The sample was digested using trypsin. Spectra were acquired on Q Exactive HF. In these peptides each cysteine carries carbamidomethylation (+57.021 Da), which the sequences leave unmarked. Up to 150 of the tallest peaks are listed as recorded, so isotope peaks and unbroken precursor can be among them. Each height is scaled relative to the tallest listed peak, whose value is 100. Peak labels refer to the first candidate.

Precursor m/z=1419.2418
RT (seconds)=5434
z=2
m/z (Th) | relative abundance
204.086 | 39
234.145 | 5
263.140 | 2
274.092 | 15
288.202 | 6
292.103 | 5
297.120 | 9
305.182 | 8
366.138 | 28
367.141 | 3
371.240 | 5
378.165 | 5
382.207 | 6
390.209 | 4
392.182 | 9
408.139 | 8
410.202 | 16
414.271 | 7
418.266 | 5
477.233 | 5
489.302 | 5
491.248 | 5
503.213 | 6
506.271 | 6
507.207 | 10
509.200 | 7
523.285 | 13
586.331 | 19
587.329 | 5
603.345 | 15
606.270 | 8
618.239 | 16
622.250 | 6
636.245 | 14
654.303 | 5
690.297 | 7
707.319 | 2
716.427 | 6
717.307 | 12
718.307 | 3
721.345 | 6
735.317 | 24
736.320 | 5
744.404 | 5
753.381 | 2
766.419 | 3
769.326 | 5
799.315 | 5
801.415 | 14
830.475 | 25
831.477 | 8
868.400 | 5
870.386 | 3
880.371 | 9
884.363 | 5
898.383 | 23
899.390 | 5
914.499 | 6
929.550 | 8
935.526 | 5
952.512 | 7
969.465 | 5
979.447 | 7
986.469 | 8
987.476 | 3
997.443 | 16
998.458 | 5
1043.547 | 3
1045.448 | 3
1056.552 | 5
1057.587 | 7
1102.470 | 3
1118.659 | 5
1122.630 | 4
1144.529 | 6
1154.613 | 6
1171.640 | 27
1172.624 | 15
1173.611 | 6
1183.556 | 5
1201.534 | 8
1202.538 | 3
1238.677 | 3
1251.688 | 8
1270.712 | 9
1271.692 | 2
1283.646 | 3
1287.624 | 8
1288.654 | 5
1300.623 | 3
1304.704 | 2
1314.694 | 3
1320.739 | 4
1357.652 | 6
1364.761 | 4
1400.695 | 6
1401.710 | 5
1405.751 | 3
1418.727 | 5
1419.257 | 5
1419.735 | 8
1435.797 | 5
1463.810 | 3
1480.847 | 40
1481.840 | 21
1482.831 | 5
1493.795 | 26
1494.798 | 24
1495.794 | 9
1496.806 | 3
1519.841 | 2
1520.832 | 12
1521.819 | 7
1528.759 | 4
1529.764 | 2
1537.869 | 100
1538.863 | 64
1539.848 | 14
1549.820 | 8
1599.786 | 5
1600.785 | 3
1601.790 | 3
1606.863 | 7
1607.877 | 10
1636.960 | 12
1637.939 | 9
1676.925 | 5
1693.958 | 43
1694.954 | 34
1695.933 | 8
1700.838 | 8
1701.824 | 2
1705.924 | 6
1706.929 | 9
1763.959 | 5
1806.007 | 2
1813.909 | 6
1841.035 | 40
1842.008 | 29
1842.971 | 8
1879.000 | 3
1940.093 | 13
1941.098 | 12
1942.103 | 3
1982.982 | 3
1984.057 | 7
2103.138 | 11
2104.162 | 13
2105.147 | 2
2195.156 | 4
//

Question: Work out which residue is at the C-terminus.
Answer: The residue is lysine (K).

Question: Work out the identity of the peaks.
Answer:
  234.15 y2
  305.18 y3
  418.27 y4
  489.30 y5
  603.35 y6
  716.43 y7
  830.48 y8
  929.55 y9
  1057.59 y10
  1171.64 y11
  1270.71 y12
  1480.85 y14
  1537.87 y15
  1636.96 y16
  1693.96 y17
  1841.04 y18
  1940.09 y19
  2103.14 y20
  408.14 b3
  636.25 b5
  735.32 b6
  898.38 b7
  997.44 b8
  1144.53 b9
  1201.53 b10
  1300.62 b11
  1154.61 y11-NH3
  1463.81 y14-NH3
  1519.84 y15-H2O
  1520.83 y15-NH3
  1676.93 y17-NH3
  503.21 b4-H2O
  618.24 b5-H2O
  717.31 b6-H2O
  880.37 b7-H2O
  979.45 b8-H2O
  870.39 a7
  263.14 internal VY
  378.17 internal DVY
  392.18 internal DYL
  477.23 internal DVYV
  491.25 internal YLDV
  507.21 internal DYLD
  718.31 b6-H2O isotope
  736.32 b6 isotope
  831.48 y8 isotope
  899.39 b7 isotope
  1202.54 b10 isotope
  1481.84 y14 isotope
  1482.83 y14 2nd isotope
  1538.86 y15 isotope
  1694.95 y17 isotope
  1941.10 y19 isotope
  1942.10 y19 2nd isotope

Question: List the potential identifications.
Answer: EDYLDVYVFGVGPLVNQVNINALASK
Confidence in the match: near certain
Lower-ranked matches: nothing close

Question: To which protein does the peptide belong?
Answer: Complement factor B (CFB, P00751), residues 420 to 445.

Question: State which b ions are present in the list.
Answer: b3, b5, b6, b7, b8, b9, b10 and b11.

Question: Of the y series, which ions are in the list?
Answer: y2, y3, y4, y5, y6, y7, y8, y9, y10, y11, y12, y14, y15, y16, y17, y18, y19 and y20.

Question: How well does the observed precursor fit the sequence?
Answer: The calculated m/z comes out at 1419.2396, for an error of +1.5 ppm.